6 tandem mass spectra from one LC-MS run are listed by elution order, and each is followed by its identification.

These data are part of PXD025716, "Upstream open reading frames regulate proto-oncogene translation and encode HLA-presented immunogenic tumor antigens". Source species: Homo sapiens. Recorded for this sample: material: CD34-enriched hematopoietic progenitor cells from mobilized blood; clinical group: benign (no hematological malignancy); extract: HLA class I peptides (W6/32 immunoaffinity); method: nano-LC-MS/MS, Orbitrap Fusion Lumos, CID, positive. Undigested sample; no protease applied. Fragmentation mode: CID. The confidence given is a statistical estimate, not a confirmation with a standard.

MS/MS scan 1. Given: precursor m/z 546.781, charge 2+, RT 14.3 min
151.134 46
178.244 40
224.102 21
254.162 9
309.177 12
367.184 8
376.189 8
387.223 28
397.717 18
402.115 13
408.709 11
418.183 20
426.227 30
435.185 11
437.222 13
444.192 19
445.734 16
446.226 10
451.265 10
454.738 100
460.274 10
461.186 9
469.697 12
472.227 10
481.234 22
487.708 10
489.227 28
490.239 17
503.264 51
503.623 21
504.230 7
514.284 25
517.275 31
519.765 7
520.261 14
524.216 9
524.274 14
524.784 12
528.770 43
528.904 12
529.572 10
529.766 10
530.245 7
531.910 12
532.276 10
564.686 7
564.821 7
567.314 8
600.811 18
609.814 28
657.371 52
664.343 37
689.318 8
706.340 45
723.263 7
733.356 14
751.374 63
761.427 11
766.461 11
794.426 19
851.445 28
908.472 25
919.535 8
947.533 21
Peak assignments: {"y4": 387.223, "y6 +NR": 657.371, "y7 +H": 794.426, "y7^2": 397.717, "y8 +G": 851.445, "y8^2": 426.227, "y9 +G": 908.472, "y9^2": 454.738, "y10^2 +P": 503.264, "b7": 706.340, "b10^2 +PGT": 481.234, "y9-H2O^2": 445.734, "y9-NH3^2": 446.226, "b3-H2O": 224.102, "b5-H2O": 418.183, "b7-NH3": 689.318, "b10-H2O^2": 472.227}
Call: SPGGHNRPGTL, confident, 99%

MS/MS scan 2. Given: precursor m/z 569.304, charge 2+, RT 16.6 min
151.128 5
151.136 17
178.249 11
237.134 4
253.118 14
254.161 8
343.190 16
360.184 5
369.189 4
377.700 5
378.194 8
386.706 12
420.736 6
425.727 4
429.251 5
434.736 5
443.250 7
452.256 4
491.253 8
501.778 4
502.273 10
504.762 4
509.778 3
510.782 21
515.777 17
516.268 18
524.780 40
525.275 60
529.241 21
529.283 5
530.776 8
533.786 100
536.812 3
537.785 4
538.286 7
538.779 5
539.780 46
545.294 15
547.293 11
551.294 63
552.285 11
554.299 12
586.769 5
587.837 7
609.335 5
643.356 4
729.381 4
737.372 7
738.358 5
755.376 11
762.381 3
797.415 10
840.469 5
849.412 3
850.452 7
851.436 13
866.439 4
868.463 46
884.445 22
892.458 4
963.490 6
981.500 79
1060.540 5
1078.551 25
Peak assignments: {"y2 +YA": 253.118, "y5 +RSL": 609.335, "y7 +TS": 797.415, "y8 +S": 884.445, "y9 +P": 981.500, "y9^2": 491.253, "b2 +RP": 254.161, "b6^2": 343.190, "b7^2 +S": 386.706, "b8^2 +L": 443.250, "b9^2 +Y": 524.780, "y8-H2O": 866.439, "y9-H2O": 963.490, "b2-NH3": 237.134, "b7-NH3": 755.376, "b7-H2O^2": 377.700, "b7-NH3^2": 378.194, "b8-NH3": 868.463, "b8-NH3^2": 434.736, "b9-H2O^2": 515.777, "b9-NH3^2": 516.268}
Call: RPSTSRSLYA, confident, 99%

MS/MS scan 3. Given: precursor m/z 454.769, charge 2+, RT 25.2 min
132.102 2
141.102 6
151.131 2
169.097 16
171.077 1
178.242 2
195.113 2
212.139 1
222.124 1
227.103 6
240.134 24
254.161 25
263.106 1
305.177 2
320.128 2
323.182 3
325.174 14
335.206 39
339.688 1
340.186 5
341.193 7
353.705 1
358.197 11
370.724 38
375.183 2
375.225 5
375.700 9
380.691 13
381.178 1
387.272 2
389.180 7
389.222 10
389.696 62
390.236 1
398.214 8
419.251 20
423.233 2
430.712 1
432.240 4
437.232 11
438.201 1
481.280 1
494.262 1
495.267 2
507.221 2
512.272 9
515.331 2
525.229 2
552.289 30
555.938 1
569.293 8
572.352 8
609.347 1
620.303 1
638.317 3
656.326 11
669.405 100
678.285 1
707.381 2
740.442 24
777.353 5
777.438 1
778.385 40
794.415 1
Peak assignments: {"y1 +L": 132.102, "y3 +RV": 387.272, "y4 +Q": 515.331, "y5 +G": 572.352, "y6 +P": 669.405, "y6^2": 335.206, "y7 +A": 740.442, "y7^2": 370.724, "y8^2 +P": 419.251, "b2 +AP": 169.097, "b3 +A": 240.134, "b7^2": 339.688, "b8 +V": 777.438, "b8^2": 389.222, "b3-H2O": 222.124, "a2": 141.102, "a3": 212.139}
Call: APAPGQRVL, confident, 99%
Likely also present: RPSGPGPEL, charge 2, m/z 455.24; its peaks: b2 254.161, b3 341.193, y3 358.197, b4 398.214, b5 495.267, y5 512.272, b6 552.289, y6 569.293, y7 656.326, b8 778.385

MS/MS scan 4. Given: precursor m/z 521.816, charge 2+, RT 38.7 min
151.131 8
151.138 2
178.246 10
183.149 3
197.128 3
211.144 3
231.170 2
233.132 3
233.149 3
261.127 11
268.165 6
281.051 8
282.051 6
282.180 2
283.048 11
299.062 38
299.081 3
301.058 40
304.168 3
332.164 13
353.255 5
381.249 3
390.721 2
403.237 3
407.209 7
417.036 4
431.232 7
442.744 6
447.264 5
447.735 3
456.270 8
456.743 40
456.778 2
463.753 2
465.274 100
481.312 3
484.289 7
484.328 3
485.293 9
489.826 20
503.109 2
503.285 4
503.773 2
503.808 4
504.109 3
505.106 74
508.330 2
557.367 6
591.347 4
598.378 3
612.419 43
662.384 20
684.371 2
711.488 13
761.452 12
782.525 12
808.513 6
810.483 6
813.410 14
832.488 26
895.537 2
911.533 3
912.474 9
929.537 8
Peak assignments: {"y2 +TL": 233.149, "y5 +RTT": 591.347, "y6 +A": 662.384, "y7 +V": 761.452, "y8 +A": 832.488, "y9 +P": 929.537, "y9^2": 465.274, "b2 +IP": 211.144, "b3 +A": 282.180, "b4 +V": 381.249, "b8": 810.483, "b9 +T": 911.533, "b9^2": 456.270, "b9-H2O^2": 447.264, "a2": 183.149, "a4": 353.255, "int(PAV)": 268.165}
Call: IPAVARTTTL, confident, 99%

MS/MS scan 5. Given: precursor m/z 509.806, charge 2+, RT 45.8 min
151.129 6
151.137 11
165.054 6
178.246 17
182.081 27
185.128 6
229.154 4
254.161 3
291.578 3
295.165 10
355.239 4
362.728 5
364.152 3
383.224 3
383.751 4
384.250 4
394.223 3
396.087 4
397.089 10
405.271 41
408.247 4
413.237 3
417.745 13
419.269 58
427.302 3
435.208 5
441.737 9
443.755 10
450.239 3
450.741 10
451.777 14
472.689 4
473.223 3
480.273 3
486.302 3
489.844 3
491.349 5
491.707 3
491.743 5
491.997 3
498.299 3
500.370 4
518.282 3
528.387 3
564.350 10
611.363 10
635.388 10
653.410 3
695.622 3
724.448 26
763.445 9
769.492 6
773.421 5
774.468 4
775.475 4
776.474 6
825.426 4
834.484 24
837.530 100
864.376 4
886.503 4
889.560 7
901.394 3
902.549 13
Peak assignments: {"y1 +Y": 182.081, "y2 +L": 295.165, "y3 +L": 408.247, "y4 +R": 564.350, "y5 +A": 635.388, "y6 +Q": 763.445, "y7 +A": 834.484, "y7^2": 417.745, "b2 +AL": 185.128, "b6": 611.363, "b7 +L": 724.448, "b7^2": 362.728, "b8 +L": 837.530, "b8^2": 419.269}
Call: ALAQARLLY, confident, 99%

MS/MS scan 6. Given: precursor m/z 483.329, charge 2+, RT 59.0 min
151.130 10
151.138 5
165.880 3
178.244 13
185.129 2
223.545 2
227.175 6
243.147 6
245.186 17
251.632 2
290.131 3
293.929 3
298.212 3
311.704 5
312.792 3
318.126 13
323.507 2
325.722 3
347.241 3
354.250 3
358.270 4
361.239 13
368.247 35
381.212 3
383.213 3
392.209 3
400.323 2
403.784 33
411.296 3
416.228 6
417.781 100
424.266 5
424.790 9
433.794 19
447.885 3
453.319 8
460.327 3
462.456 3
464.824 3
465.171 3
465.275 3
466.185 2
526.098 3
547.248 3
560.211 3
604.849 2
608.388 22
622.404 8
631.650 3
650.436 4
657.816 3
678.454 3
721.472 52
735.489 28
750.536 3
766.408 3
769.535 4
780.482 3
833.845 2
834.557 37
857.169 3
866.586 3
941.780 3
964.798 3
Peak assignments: {"y2 +IL": 245.186, "y3 +L": 358.270, "y7": 769.535, "y8 +P": 866.586, "y8^2": 433.794, "b4": 424.266, "b6 +AL": 608.388, "b7 +L": 721.472, "b7^2": 361.239, "b8 +I": 834.557, "b8^2": 417.781, "y2-H2O": 227.175, "int(AL)": 185.129, "int(ALL)": 298.212, "int(ALLI)": 411.296, "int(PARALL)": 622.404}
Call: VPARALLIL, confident, 99%